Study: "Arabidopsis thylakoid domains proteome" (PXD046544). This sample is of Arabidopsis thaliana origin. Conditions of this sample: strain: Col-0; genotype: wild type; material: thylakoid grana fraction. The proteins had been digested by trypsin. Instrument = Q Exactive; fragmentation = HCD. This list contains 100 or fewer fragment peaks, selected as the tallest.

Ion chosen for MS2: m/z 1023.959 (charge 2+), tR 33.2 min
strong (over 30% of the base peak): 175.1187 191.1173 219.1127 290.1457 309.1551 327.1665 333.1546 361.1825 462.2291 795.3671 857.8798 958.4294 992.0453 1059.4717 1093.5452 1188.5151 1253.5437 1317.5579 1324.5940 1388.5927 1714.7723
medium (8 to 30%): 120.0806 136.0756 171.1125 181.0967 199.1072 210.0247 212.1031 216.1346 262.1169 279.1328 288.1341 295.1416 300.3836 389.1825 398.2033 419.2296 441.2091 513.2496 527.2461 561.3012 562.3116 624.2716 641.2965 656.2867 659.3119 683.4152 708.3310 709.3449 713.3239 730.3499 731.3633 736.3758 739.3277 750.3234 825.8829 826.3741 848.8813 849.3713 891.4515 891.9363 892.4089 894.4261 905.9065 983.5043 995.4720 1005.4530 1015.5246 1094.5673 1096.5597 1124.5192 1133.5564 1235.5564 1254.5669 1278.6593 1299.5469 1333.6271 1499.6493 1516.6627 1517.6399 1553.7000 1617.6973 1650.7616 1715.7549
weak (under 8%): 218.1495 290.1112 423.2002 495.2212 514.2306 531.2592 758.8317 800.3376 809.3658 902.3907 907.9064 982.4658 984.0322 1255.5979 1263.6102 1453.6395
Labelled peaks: 175.12 is y1 +R, 290.15 is y2 +N(deam), 361.18 is y3 +A, 462.23 is y4 +T, 561.30 is y5 +V, 708.33 is y6 +M(ox), 795.37 is y7 +S, 958.43 is y8 +Y, 1059.47 is y9 +T, 1188.52 is y10 +E, 1317.56 is y11 +E, 1388.59 is y12 +A, 1516.66 is y13 +Q, 758.83 is y13++, 1617.70 is y14 +T, 809.37 is y14++, 1714.77 is y15 +P, 857.88 is y15++, 219.11 is b2 +AF, 333.15 is b3 +N, 531.26 is b5 +PT, 659.31 is b6 +Q, 730.35 is b7 +A, 731.36 is y7-CH4SO, 894.43 is y8-CH4SO, 995.47 is y9-CH4SO, 1124.52 is y10-CH4SO, 1299.55 is y11-H2O, 1324.59 is y12-CH4SO, 1499.65 is y13-NH3, 750.32 is y13-NH3++, 1553.70 is y14-CH4SO, 800.34 is y14-H2O++, 1650.76 is y15-CH4SO, 825.88 is y15-CH4SO++, 848.88 is y15-H2O++, 849.37 is y15-NH3++, 905.91 is y16-H2O++, 513.25 is b5-H2O, 514.23 is b5-NH3, 641.30 is b6-H2O, 713.32 is b7-NH3, 191.12 is a2, 171.11 is int PT-CO, 181.10 is int PT-H2O, 199.11 is int PT, 212.10 is int NP, 262.12 is int FN, 309.16 is int PTQ-H2O, 327.17 is int PTQ, 398.20 is int PTQA, 441.21 is int NPTQ, 527.25 is int PTQAE, 656.29 is int PTQAEE, 120.08 is F immonium, 136.08 is Y immonium
Interpretation: AFNPTQAEETYSM(ox)VTAN(deam)R
Assignment confidence: confident
Alternatives: none
Formula: C86H131N23O33S | Calculated mass: 2045.9000 Da | Explained intensity: 74% | Bonds covered: 16 of 17 | Taxon: Arabidopsis thaliana | Order taken from the database: A1-F2